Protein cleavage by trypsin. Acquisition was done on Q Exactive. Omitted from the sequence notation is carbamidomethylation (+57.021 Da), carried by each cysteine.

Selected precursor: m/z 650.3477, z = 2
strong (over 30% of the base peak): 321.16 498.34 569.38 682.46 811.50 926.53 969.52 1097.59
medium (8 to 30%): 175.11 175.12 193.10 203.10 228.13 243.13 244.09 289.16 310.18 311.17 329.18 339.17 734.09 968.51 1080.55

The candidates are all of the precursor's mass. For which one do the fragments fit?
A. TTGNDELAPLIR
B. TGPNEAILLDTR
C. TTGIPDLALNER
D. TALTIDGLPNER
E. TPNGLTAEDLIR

Answer: A, TTGNDELAPLIR. How many b and y ions match? 8 for A, 1 for B, 3 for C, 1 for D and 1 for E.

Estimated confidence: confident
Annotated peaks:
175.11  a2
175.12  y1
203.10  b2
243.13  int EL
498.34  y4
569.38  y5
682.46  y6
811.50  y7
926.53  y8
1097.59  y10